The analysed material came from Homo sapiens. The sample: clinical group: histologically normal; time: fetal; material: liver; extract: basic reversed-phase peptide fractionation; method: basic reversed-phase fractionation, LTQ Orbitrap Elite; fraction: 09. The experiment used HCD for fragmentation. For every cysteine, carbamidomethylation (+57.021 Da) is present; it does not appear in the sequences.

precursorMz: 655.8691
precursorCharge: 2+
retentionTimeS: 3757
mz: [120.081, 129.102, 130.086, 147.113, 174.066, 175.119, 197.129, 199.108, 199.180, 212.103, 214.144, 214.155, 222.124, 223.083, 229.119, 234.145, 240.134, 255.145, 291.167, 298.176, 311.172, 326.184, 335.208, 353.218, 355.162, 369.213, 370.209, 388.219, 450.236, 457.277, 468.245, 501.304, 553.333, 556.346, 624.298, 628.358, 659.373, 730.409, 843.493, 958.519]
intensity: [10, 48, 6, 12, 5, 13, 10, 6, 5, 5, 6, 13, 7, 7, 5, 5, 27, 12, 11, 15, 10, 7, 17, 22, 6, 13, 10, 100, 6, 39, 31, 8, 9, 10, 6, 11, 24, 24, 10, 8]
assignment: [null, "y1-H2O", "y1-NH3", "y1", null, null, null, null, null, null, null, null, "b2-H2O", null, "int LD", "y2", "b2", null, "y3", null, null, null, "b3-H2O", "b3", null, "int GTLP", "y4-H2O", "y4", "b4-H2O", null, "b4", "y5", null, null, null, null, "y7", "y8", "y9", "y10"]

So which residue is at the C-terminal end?
It is lysine (K).

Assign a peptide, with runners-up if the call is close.
(pyro)-QKLDLAGTLPGSK
ID confidence: high, 99%

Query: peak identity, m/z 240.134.
The ion at m/z 240.134 is b2, corresponding to the first 2 residues (QK), charge 1+.

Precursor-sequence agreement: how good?
Theory gives m/z 655.8694; the error is then -0.4 ppm.